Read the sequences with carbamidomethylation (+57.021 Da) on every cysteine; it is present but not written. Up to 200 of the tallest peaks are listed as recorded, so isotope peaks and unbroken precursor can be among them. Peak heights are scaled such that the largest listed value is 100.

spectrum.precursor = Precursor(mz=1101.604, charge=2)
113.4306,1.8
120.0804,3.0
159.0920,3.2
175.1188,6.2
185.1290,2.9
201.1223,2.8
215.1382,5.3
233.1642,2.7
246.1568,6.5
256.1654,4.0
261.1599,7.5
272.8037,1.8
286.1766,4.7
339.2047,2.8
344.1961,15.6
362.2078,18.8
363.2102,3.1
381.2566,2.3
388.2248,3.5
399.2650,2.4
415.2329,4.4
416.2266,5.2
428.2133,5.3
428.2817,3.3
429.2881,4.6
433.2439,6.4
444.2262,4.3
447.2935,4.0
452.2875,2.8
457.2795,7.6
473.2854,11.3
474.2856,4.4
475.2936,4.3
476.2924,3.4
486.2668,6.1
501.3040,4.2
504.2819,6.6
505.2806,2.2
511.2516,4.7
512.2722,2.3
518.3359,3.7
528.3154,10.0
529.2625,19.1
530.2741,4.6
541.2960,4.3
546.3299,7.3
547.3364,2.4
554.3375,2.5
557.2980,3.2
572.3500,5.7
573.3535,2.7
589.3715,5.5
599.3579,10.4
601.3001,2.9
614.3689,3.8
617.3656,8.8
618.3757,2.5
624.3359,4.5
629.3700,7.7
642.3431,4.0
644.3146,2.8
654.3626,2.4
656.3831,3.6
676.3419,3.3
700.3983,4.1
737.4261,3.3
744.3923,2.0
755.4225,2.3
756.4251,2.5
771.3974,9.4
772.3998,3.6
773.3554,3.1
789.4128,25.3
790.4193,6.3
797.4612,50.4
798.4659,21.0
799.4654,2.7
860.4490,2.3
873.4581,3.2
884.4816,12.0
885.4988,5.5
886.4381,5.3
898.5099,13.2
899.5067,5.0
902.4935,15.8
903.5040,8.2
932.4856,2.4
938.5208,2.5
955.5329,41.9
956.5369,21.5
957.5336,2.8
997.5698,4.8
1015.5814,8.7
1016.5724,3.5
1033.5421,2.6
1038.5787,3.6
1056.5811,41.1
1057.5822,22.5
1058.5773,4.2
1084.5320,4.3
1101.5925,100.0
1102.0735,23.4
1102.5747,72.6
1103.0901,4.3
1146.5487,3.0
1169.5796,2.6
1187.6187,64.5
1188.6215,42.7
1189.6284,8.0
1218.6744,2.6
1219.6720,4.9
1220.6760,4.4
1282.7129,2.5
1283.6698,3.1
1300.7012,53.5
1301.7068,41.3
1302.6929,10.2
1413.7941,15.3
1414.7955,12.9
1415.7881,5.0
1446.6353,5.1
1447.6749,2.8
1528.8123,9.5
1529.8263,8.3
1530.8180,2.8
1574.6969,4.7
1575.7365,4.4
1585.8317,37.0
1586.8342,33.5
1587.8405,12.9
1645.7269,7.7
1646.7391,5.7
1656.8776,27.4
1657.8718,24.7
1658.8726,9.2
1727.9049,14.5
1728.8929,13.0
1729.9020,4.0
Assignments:
y1 +R: 175.1188
y2 +A: 246.1568
y5 +GAV: 473.2854
y6 +V: 572.3500
y7 +G: 629.3700
y9 +PA: 797.4612
y10 +T: 898.5099
y11 +G: 955.5329
y12 +T: 1056.5811
y13 +M: 1187.6187
y14 +I: 1300.7012
y15 +I: 1413.7941
y16 +D: 1528.8123
y17 +G: 1585.8317
y18 +A: 1656.8776
y19 +A: 1727.9049
b2 +LF: 261.1599
b3 +T: 362.2078
b5 +LA: 546.3299
b6 +A: 617.3656
b8 +GD: 789.4128
b9 +I: 902.4935
b10 +I: 1015.5814
y12-H2O: 1038.5787
y14-NH3: 1283.6698
y14-NH3²⁺: 642.3431
b3-H2O: 344.1961
b4-H2O: 457.2795
b5-H2O: 528.3154
b6-H2O: 599.3579
b7-H2O: 656.3831
b8-H2O: 771.3974
b9-H2O: 884.4816
b10-H2O: 997.5698
a2: 233.1642
a5: 518.3359
a6: 589.3715
internal LA: 185.1290
internal TL: 215.1382
internal LAA: 256.1654
internal TLA: 286.1766
internal FTLA: 433.2439
immonium F: 120.0804
b3 M+1: 363.2102
y5 M+1: 474.2856
b5 M+1: 547.3364
y6 M+1: 573.3535
b8-H2O M+1: 772.3998
b8 M+1: 790.4193
y9 M+1: 798.4659
y9 M+2: 799.4654
y10 M+1: 899.5067
b9 M+1: 903.5040
y11 M+1: 956.5369
y11 M+2: 957.5336
y12 M+1: 1057.5822
y12 M+2: 1058.5773
y13 M+1: 1188.6215
y13 M+2: 1189.6284
y14 M+1: 1301.7068
y15 M+1: 1414.7955
y15 M+2: 1415.7881
y16 M+1: 1529.8263
y16 M+2: 1530.8180
y17 M+1: 1586.8342
y17 M+2: 1587.8405
y18 M+1: 1657.8718
y18 M+2: 1658.8726
Possible peptides:
* LFTLAAGDIIMTGTPAGVGAVAR: 99%
Mods: none
Chemical formula: C98H164N26O29S
Monoisotopic mass: 2201.1878 Da
Backbone bonds with an ion: 18 of 22
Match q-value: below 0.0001
Measured neutral mass: 2201.193 Da
Order not fixed by the main ion series: L1-F2, P15-A16, G19-V21
Likely co-fragmented peptide: TVGWIAQWNEMIEDPEQR (2+, m/z 1101.51): b2 201.1223, b4 444.2262, y11 1446.6353, y12 1574.6969, y13 1645.7269

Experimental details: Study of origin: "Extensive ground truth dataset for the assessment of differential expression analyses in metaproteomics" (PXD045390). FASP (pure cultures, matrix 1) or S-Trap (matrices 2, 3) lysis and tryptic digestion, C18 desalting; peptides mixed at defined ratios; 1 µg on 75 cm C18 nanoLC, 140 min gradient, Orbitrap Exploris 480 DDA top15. The peptides result from digestion with trypsin. Fragmentation by HCD; spectra measured on Orbitrap Exploris 480.